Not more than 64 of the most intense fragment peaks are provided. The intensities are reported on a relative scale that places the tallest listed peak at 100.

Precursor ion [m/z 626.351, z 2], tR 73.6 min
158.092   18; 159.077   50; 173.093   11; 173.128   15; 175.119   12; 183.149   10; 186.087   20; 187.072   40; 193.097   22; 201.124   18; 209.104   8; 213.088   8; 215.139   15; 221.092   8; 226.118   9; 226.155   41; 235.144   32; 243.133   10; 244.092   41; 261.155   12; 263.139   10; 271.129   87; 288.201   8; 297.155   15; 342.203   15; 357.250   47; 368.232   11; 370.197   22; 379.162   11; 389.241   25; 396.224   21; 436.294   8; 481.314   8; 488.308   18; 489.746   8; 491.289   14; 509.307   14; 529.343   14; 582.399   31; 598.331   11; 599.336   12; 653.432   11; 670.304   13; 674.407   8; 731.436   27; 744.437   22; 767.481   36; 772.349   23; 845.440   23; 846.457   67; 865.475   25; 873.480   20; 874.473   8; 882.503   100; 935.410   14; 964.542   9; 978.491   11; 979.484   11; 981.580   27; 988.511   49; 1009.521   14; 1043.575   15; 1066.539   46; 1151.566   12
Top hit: [Formyl]-ELVDNAPKPIK
Confidence: high
PTMs: formylation on the N-terminus
Share of listed intensity explained: 32%
Precursor neutral mass: 1250.687 Da
Order taken from the database: E1-L2, P7-K8, P9-K11
Fragment assignments:
243.133,a(2)
271.129,b(2)
342.203,a(3)
357.250,y(3)
370.197,b(3)
436.294,internal PKPI
491.289,y(9)^2
582.399,y(5)
653.432,y(6)
670.304,b(6)
767.481,y(7)
865.475,y(8)-17
882.503,y(8)
964.542,y(9)-17
981.580,y(9)

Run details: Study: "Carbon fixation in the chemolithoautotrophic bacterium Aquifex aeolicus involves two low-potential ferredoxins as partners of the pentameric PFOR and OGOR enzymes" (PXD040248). The sample was obtained from Aquifex aeolicus. Protease used: trypsin. Mass spectrometer: Q Exactive. Fragmentation method: HCD.